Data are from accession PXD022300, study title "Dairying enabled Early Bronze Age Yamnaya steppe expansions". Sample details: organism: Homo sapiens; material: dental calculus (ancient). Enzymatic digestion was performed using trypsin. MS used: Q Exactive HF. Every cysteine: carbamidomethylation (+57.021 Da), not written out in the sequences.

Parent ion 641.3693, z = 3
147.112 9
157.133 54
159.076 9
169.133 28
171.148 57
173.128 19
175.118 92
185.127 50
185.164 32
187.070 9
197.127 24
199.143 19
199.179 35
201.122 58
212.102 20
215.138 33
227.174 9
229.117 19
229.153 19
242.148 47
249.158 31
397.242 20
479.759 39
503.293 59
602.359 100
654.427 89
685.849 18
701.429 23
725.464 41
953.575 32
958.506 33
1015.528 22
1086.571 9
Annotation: 175.118 y1, 503.293 y4, 602.359 y5, 701.429 y6, 958.506 y8, 479.759 y8^2, 1015.528 y9, 1086.571 y10, 199.143 b2, 171.148 a2, 397.242 int VPVT
Suggested sequence: VVPVTVIQAGPCVVTQVR (90%)
Modified residues: only the fixed ones; Chemical formula: C85H148N24O24S; Share of listed intensity explained: 41%